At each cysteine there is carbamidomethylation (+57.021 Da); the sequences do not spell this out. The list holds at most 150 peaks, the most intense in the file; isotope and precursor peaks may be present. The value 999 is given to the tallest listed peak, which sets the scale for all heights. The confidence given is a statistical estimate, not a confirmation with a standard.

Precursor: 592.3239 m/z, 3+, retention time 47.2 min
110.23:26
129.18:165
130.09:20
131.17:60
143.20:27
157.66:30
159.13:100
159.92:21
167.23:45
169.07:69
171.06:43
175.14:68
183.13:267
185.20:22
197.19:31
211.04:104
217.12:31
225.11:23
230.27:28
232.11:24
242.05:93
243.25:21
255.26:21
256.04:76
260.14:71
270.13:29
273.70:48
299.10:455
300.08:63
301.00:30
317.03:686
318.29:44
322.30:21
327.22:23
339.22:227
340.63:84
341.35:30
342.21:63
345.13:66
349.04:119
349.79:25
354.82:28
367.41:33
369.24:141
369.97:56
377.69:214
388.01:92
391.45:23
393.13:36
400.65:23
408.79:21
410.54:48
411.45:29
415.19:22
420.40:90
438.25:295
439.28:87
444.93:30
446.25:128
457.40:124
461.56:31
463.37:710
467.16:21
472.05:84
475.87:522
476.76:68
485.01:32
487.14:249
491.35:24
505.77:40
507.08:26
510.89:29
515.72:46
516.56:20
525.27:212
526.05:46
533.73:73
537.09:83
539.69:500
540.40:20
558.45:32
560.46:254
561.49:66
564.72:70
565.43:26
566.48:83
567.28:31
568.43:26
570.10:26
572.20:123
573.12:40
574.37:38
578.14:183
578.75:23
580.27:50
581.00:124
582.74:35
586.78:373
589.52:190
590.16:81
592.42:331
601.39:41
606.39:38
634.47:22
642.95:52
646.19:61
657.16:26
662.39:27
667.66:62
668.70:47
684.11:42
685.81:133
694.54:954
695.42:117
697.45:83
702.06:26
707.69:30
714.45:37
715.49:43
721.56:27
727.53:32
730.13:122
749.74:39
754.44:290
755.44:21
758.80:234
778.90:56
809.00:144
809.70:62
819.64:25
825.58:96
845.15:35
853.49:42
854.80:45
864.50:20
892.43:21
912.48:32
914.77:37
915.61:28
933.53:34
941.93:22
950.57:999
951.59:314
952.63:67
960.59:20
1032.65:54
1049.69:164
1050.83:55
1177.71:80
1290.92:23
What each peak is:
175.14	y1+ +R
446.25	y4+ +TLG
560.46	y5+ +N
697.45	y6+ +H
754.44	y7+ +G
377.69	y7++
853.49	y8+ +V
950.57	y9+ +P
475.87	y9++
1049.69	y10+ +V
525.27	y10++
1177.71	y11+ +K
589.52	y11++
1290.92	y12+ +I
694.54	y13++ +P
463.37	y13+++
730.13	y14++ +A
487.14	y14+++
758.80	y15++ +G
809.00	y16++ +T
159.13	b1+ +[Carbamyl]-D
260.14	b2+ +T
317.03	b3+ +G
388.01	b4+ +A
825.58	b8+
242.05	b2-H2O+
299.10	b3-H2O+
539.69	b11++ or y16+++
586.78	precursor-H2O+++
110.23	imm. H
561.49	y5+ M+1
755.44	y7+ M+1
951.59	y9+ M+1
1050.83	y10+ M+1
Proposed peptide: [Carbamyl]-DTGAPIKVPVGHNTLGR (fairly high, 85%)
Mods: carbamylation on the N-terminus
Calculated monoisotopic mass: 1773.9486 Da
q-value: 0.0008
Precursor neutral mass: 1773.950 Da
Order taken from the database: T14-G16

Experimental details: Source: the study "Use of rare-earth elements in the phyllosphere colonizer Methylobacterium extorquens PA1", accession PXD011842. Sample source (organism): Methylorubrum extorquens PA1. The protein sample was treated with trypsin for digestion. The instrument in this experiment was Orbitrap Fusion; ions were fragmented by HCD. Fragment masses are of low resolution, good to about 0.5 m/z.